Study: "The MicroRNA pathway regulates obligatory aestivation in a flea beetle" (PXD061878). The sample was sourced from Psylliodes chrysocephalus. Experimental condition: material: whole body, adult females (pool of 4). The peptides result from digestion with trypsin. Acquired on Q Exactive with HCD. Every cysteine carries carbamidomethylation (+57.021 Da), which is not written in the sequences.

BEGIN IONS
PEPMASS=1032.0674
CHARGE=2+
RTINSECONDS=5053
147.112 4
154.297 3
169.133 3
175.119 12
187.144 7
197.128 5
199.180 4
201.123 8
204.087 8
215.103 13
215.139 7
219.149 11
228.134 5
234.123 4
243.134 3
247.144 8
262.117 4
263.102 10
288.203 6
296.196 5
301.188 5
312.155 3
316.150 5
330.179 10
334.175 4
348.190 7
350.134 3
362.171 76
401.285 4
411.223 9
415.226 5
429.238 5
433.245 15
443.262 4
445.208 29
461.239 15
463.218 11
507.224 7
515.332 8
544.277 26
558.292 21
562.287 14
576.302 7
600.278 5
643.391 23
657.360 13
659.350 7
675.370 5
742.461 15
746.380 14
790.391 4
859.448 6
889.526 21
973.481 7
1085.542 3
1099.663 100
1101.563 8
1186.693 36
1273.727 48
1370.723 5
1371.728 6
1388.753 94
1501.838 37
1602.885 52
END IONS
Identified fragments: 175.119 y1 +R, 288.203 y2 +L, 401.285 y3 +L, 515.332 y4 +N, 643.391 y5 +Q, 742.461 y6 +V, 889.526 y7 +F, 1099.663 y9 +PI, 1186.693 y10 +S, 1273.727 y11 +S, 1388.753 y12 +D, 1501.838 y13 +I, 1602.885 y14 +T, 215.103 b2 +VD, 362.171 b3 +F, 461.239 b4 +V, 562.287 b5 +T, 675.370 b6 +I, 790.391 b7 +D, 1371.728 y12-NH3, 544.277 b5-H2O, 657.360 b6-H2O, 334.175 a3, 433.245 a4, 187.144 internal TI-CO, 197.128 internal TI-H2O, 201.123 internal VT, 215.139 internal TI, 219.149 internal FV-CO, 228.134 internal VQ, 247.144 internal FV, 263.102 internal DF, 316.150 internal IDS, 330.179 internal FVT-H2O, 348.190 internal FVT, 429.238 internal VTID, 463.218 internal DFVT
Rank 1: VDFVTIDSSPIFVQNLLR (0.99)
Molecular formula: C95H151N23O28; Explained intensity: 80%; Protein match: Fatty acid synthase (PSYICH_LOCUS3221, A0A9P0G9W7); Location: 2152-2169; Taxon: Psylliodes chrysocephalus; Precursor neutral mass: 2062.120 Da